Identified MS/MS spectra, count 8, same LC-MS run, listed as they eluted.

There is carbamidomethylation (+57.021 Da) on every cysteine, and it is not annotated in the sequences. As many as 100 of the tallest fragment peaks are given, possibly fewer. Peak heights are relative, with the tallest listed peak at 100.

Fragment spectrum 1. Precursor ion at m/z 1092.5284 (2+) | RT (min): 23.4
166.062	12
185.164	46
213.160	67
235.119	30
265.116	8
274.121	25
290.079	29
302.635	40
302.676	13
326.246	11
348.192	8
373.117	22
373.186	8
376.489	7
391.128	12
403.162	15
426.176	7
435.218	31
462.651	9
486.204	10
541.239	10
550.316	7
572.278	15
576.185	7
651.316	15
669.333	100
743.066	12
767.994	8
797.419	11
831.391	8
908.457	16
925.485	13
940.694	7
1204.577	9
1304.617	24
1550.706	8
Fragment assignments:
  185.164 a2
  213.160 b2
  235.119 internal PH
  265.116 internal TY
  274.121 internal LC
  290.079 internal CE
  326.246 b3
  348.192 y3
  373.117 internal CET-18
  391.128 internal CET
  403.162 internal LCE
  426.176 internal HSSN
  435.218 y4
  572.278 y5
  651.316 y6-18
  669.333 y6
  797.419 y7
  908.457 y8-17
  925.485 y8
  1304.617 y11
  1550.706 y13-18
Candidates:
* LVLCETYTYDQKPHSSNK selected as M+1 [very high]
Mods: only the fixed ones

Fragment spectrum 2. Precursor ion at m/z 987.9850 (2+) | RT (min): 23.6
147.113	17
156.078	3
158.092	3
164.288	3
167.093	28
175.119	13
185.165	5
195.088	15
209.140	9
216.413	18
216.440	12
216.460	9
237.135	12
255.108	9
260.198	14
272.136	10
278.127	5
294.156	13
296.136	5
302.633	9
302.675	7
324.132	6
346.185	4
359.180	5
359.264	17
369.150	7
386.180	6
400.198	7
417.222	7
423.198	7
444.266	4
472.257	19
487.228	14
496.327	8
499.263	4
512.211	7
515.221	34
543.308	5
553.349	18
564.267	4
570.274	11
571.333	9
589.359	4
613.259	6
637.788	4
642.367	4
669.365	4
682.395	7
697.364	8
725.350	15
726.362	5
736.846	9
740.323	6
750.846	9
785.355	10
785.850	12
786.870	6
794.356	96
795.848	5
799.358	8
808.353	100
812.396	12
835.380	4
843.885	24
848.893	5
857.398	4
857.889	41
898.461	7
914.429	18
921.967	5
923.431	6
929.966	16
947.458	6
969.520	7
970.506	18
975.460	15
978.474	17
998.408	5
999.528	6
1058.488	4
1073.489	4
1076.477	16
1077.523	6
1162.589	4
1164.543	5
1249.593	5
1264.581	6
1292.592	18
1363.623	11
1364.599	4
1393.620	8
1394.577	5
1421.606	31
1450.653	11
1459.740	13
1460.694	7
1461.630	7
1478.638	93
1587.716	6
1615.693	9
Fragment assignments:
  147.113 y1
  167.093 internal GH-28
  195.088 internal GH
  209.140 internal HV-28
  237.135 internal HV
  255.108 b2-17
  260.198 y2
  272.136 b2
  294.156 internal GHV
  324.132 internal EGH
  359.264 y3
  369.150 b3-17
  386.180 b3
  423.198 internal EGHV
  487.228 a4
  496.327 y4
  515.221 b4
  553.349 y5
  637.788 b11-18(2+)
  682.395 y6
  697.364 a6
  725.350 b6
  799.358 b14-18(2+)
  808.353 b14(2+)
  812.396 b7
  848.893 b15-18(2+)
  857.889 b15(2+)
  898.461 y8
  914.429 b16(2+)
  929.966 y16(2+)
  947.458 a8
  975.460 b8
  978.474 parent-18(2+)
  999.528 y9
  1058.488 b9-18
  1162.589 y10
  1249.593 y11
  1264.581 a11
  1292.592 b11
  1393.620 a12
  1421.606 b12
  1450.653 a13
  1459.740 y13
  1461.630 b13-17
  1478.638 b13
  1615.693 b14
Candidates:
* DRNEPLSYTSEEGHVIK selected as M+1 [very high]
Mods: none

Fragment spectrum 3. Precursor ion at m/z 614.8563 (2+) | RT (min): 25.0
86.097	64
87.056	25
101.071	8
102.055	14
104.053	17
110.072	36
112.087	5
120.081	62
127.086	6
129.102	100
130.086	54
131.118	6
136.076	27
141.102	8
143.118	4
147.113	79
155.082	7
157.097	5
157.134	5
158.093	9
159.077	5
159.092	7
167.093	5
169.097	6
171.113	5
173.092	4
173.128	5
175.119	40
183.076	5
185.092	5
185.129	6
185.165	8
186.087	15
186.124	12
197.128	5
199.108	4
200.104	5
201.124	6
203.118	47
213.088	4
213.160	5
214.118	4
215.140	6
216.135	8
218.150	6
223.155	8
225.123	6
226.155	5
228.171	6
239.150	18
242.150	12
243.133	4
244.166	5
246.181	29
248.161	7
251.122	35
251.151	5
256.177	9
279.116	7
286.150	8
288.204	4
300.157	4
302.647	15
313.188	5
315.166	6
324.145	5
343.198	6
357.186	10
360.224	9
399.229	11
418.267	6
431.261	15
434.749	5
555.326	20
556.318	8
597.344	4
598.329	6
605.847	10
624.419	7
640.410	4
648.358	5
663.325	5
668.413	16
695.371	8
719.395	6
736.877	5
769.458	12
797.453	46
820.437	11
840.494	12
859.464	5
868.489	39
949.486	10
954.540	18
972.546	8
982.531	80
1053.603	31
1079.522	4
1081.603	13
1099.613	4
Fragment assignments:
  86.097 immonium L/I
  87.056 immonium N
  102.055 immonium E
  112.087 immonium R-17
  129.102 y1-18
  130.086 y1-17
  147.113 y1
  228.171 y2-18
  239.150 b2-17
  246.181 y2
  256.177 b2
  300.157 internal LGE
  343.198 y3-17
  360.224 y3
  399.229 b7(2+)
  431.261 y4
  434.749 b8(2+)
  555.326 b5
  605.847 parent-17(2+)
  668.413 b6
  769.458 a7
  797.453 b7
  840.494 a8
  868.489 b8
  954.540 a9
  972.546 y9
  982.531 b9
  1053.603 a10
  1081.603 b10
Candidates:
* VRLGELEANVK selected as M+1 [very high]
Mods: none

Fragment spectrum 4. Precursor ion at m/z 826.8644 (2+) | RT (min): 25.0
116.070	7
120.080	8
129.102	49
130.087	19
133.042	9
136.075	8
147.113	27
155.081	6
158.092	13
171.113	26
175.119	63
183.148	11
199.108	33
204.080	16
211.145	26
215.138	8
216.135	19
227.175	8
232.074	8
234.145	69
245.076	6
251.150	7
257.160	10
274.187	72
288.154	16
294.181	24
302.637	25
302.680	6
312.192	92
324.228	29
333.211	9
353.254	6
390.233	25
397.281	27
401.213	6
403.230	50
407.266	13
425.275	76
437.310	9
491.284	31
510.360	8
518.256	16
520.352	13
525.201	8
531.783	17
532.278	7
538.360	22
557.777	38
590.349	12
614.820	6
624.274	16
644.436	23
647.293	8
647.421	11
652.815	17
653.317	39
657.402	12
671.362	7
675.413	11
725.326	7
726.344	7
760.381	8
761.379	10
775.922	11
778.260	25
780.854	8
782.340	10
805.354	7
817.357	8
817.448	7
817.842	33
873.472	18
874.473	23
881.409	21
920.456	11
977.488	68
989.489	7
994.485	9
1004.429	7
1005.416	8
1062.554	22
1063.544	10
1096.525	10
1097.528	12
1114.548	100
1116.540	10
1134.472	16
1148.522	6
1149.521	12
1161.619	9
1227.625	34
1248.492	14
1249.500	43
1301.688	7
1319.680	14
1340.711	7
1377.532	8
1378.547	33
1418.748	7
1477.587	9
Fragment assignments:
  133.042 a1
  158.092 y1-17
  175.119 y1
  204.080 a2
  232.074 b2
  257.160 y2-17
  274.187 y2
  403.230 y3
  518.256 y4
  647.293 y5
  652.815 y10(2+)
  653.317 y10(2+) iso1
  760.381 y6
  761.379 y6 iso1
  778.260 b6
  817.357 parent-17(2+)
  873.472 y7
  874.473 y7 iso1
  1004.429 b8
  1148.522 y9
  1149.521 y9 iso1
  1248.492 b10
  1249.500 b10 iso1
  1377.532 b11
  1378.547 b11 iso1
Candidates:
* CADRCDLLEDEVR selected as M+2 [very high]
Mods: only the fixed ones

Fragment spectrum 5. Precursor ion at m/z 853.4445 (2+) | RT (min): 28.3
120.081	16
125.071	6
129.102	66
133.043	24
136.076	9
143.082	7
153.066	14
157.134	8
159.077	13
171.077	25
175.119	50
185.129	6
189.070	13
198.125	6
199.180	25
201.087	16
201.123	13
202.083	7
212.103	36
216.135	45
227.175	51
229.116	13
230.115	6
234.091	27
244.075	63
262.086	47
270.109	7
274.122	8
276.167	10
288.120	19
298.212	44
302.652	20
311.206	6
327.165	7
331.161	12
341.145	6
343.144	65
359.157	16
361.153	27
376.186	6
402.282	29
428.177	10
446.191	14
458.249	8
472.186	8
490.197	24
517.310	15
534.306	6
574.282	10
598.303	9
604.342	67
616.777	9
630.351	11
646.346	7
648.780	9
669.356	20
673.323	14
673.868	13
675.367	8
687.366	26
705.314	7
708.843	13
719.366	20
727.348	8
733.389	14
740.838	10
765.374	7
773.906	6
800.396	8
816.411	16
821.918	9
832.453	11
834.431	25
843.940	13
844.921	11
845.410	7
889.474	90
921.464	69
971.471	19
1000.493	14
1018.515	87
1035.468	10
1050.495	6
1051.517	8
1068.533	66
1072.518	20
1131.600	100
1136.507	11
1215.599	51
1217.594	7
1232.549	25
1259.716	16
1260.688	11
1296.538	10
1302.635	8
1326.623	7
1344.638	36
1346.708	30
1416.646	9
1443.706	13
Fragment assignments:
  159.077 b2
  175.119 y1
  212.103 b3-18
  230.115 b3
  270.109 internal SAE-18
  276.167 y2
  288.120 internal SAE
  331.161 a4
  341.145 b4-18
  359.157 b4
  428.177 b5-18
  446.191 b5
  517.310 y4
  574.282 b6
  604.342 y5
  630.351 y11(2+)
  669.356 b7-18
  673.868 y12(2+)
  687.366 b7
  719.366 y6
  773.906 y14(2+)
  816.411 b8
  832.453 y7
  843.940 parent-18(2+)
  889.474 y8
  1018.515 y9
  1131.600 y10
Candidates:
* ASAESKLEGLDSQLTR selected as M+1 [very high]
Mods: none

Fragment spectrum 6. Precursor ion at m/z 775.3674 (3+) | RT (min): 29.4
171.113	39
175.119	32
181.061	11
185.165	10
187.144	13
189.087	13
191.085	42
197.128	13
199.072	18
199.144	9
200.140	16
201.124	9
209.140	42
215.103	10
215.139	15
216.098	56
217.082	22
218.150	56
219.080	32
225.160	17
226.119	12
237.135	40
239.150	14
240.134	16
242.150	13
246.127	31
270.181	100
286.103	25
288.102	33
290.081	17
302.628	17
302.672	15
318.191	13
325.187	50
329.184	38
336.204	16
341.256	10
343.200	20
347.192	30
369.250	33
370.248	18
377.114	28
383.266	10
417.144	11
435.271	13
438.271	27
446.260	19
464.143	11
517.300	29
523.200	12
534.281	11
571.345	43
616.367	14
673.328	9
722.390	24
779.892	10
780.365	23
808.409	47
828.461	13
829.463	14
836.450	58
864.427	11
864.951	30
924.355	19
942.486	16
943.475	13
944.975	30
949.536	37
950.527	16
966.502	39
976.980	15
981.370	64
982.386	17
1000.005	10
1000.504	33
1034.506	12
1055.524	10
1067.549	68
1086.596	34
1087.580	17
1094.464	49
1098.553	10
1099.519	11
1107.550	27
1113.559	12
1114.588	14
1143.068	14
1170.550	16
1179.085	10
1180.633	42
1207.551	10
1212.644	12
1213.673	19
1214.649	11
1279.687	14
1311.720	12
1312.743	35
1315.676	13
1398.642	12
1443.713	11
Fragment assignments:
  191.085 a2
  200.140 y2-18
  201.124 y2-17
  218.150 y2
  219.080 b2
  270.181 internal VAV
  288.102 b3-18
  329.184 y3-18
  347.192 y3
  377.114 internal SEC
  417.144 b4-18
  446.260 y4
  464.143 internal SSEC
  517.300 y5
  616.367 y6
  673.328 y19(3+)
  722.390 y14(2+)
  779.892 y15(2+)
  808.409 y16(2+)
  836.450 y8
  864.951 y17(2+)
  944.975 y18(2+)
  949.536 y9
  1086.596 y10
  1214.649 y11
Candidates:
* MSSECIGDGATQHLGYVAVEAK selected as M+1 [high]
Mods: only the fixed ones

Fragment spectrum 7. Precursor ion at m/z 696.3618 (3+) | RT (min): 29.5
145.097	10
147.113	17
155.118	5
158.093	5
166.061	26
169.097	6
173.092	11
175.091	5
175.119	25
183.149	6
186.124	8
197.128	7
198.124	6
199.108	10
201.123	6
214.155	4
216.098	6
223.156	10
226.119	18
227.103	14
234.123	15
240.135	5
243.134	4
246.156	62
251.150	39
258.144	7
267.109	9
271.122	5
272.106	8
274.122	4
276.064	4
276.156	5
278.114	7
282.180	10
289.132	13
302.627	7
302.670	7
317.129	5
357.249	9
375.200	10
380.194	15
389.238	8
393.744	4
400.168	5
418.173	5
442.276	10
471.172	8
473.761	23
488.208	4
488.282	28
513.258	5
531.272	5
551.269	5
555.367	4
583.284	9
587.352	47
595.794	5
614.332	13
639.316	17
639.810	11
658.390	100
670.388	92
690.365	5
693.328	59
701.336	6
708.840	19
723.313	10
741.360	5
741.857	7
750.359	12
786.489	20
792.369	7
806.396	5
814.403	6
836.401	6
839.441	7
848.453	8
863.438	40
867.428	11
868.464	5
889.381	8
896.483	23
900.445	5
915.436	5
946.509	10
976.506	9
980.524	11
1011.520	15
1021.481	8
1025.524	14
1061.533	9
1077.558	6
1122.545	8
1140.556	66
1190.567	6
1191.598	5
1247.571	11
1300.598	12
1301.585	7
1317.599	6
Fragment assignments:
  145.097 a2
  158.093 y1-17
  173.092 b2
  175.119 y1
  199.108 internal PE-28
  227.103 internal PE
  243.134 internal LE
  246.156 y2
  276.064 internal DC
  289.132 internal CK
  375.200 y3
  393.744 y7(2+)
  442.276 b4
  471.172 internal DPEE
  473.761 y8(2+)
  488.282 y4
  513.258 b9(2+)
  531.272 y9(2+)
  555.367 b5
  587.352 y5
  595.794 y10(2+)
  658.390 y6
  670.388 b6
  708.840 y12(2+)
  741.360 b13-18(2+)
  741.857 b13-17(2+)
  750.359 b13(2+)
  786.489 y7
  896.483 b8
  946.509 y8
  1025.524 b9
  1061.533 y9
  1122.545 b10-18
  1140.556 b10
  1190.567 y10
  1300.598 b11
Candidates:
* TALRIDPEEDCKAVLEAR selected as M+1 [very high]
Mods: only the fixed ones

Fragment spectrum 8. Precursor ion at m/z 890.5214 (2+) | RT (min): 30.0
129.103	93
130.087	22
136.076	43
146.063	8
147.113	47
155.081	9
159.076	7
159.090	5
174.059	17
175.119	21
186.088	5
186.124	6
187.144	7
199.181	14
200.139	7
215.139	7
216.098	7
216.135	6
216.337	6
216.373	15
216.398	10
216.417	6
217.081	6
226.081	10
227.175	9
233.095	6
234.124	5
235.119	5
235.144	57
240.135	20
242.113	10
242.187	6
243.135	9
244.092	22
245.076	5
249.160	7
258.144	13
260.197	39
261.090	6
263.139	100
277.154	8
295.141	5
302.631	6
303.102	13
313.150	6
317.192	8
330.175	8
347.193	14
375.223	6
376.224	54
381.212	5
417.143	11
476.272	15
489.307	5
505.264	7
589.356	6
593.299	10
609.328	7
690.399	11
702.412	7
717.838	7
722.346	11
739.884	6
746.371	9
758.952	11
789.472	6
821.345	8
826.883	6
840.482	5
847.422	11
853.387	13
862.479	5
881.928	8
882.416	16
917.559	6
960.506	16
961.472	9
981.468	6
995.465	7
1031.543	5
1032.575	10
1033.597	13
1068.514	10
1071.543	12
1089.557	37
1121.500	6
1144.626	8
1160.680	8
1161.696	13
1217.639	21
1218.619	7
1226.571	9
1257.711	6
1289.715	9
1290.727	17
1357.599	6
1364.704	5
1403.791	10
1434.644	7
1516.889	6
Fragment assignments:
  129.103 y1-18
  130.087 y1-17
  136.076 immonium Y
  147.113 y1
  235.144 a2
  242.187 y2-18
  260.197 y2
  263.139 b2
  375.223 y3
  376.224 b3
  476.272 y4
  489.307 b4
  589.356 y5
  690.399 y6
  702.412 b12(2+)
  789.472 y7
  917.559 y8
  1160.680 y10
Candidates:
* VYLIEKDKVTITDLK selected as M+2 [very high]
Mods: none

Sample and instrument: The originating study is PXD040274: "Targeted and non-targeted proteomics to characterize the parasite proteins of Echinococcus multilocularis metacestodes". This one is from Echinococcus multilocularis. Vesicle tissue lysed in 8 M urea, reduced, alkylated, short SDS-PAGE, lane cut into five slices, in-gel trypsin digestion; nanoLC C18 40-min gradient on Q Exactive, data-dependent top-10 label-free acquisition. Sample conditions: material: metacestode vesicle tissue; method: nanoLC C18, Q Exactive, data-dependent label-free. enzyme=trypsin. Fragmentation type: HCD.